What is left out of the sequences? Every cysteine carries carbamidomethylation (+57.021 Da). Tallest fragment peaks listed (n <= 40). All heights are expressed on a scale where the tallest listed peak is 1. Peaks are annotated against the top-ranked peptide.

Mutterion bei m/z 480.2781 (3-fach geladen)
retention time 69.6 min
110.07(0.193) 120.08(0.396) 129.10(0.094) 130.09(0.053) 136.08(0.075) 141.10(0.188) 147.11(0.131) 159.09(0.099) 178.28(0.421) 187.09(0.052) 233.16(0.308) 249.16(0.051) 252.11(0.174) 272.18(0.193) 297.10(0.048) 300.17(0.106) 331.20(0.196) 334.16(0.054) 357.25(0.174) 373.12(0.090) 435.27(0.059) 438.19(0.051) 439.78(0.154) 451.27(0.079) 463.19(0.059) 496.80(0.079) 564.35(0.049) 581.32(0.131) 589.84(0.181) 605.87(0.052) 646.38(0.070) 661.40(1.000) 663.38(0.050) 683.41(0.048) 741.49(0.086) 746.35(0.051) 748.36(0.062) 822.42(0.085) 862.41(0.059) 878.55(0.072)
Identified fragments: 147.11 -> y1 +K, 357.25 -> y3 +PL, 741.49 -> y7, 878.55 -> y8 +H, 439.78 -> y8^2, 496.80 -> y9^2 +N, 589.84 -> y10^2 +W, 646.38 -> y11^2 +I, 129.10 -> y1-H2O, 130.09 -> y1-NH3, 233.16 -> a2, 438.19 -> WNH internal, 110.07 -> imm. H, 120.08 -> imm. F, 159.09 -> imm. W
Rank 1: FIWNHGITLPLK
Confidence: 0.99
Other candidates: none found
Mods: none | Monoisotopic mass: 1437.8133 Da | Cleavages seen: 7 of 11 | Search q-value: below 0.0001 | Observed mass: 1437.812 Da

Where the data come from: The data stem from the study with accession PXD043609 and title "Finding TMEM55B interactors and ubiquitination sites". Organism(s): Homo sapiens. Experimental condition: strain: U2OS; material: cells; genotype: overexpression of TMEM55B-GFP; extract: GFP immunoprecipitation, gel bands. Peptides were generated by digestion with trypsin. Fragmentation was carried out by HCD, with Orbitrap Fusion Lumos as the instrument.